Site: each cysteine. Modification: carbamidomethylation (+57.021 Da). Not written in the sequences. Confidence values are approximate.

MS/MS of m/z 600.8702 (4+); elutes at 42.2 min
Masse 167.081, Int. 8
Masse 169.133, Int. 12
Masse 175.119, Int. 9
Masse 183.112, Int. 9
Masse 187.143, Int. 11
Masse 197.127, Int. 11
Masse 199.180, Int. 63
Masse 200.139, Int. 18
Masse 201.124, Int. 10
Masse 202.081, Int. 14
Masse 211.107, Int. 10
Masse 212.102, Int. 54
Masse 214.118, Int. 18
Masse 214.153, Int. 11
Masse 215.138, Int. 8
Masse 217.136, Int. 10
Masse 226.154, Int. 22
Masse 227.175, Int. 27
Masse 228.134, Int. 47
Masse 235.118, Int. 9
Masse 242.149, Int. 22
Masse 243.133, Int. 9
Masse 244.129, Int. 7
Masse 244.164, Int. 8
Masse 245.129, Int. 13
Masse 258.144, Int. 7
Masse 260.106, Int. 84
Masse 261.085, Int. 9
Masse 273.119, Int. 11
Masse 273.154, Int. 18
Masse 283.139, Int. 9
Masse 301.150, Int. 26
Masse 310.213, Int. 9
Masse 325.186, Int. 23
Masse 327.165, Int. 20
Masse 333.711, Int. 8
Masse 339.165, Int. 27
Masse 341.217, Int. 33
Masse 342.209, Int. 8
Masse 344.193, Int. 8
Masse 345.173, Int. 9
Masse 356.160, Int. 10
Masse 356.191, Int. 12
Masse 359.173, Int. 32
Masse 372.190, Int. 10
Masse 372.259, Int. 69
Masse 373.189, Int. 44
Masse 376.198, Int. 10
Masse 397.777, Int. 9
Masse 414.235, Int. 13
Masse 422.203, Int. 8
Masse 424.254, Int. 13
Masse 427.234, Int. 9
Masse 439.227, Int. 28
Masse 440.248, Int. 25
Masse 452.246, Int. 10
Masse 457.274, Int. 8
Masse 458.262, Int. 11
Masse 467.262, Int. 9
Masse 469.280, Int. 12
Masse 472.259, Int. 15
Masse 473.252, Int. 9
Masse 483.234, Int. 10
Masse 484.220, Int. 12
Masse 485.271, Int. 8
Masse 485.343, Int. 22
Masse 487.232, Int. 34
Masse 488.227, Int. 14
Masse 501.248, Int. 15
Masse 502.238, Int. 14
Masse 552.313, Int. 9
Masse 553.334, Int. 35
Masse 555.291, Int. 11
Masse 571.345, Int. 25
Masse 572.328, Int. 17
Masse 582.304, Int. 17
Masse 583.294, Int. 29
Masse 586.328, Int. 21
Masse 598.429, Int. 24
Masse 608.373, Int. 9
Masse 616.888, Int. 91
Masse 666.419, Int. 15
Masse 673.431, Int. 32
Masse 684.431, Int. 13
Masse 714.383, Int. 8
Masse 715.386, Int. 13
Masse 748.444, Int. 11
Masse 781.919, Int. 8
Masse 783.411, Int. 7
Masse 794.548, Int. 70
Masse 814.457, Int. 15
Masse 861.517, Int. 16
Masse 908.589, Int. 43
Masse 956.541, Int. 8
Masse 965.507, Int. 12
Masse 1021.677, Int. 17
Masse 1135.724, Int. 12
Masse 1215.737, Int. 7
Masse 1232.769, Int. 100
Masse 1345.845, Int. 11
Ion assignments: 372.26 y3 +PKK; 485.34 y4 +L; 598.43 y5 +L; 794.55 y7 +PV; 397.78 y7 2+; 908.59 y8 +N; 1021.68 y9 +I; 1135.72 y10 +N; 1232.77 y11 +P; 616.89 y11 2+; 1345.85 y12 +L; 673.43 y12 2+; 227.18 b2 +LL; 571.35 b6; 684.43 b7 +I; 956.54 b11; 1215.74 y11-NH3; 608.37 y11-NH3 2+; 553.33 b6-H2O; 666.42 b7-H2O; 199.18 a2; 202.08 SGG internal; 214.12 GGV internal; 244.13 SGV internal; 258.14 LSG internal; 273.12 ASGG internal; 301.15 SGGV internal; 310.21 VLP internal; 325.19 LPN internal; 345.17 SGVT internal; 424.25 VLPN internal; 439.23 PNIN internal
Best candidate: LLSGVTIASGGVLPNINPVLLPKK [99%]
Modified residues: none | Share of listed intensity explained: 45% | Bonds covered: 13 of 23 | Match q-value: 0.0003 | Stretches of unproven order: S3-T6, A8-G11, P18-V19, P22-K24

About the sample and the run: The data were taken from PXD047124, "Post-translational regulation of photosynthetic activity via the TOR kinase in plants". In terms of species, the sample is from Nicotiana benthamiana. Sample conditions: material: leaf; treatment: vehicle (DMSO). The protein sample was treated with trypsin for digestion. MS2 spectra: HCD, acquired on Q Exactive.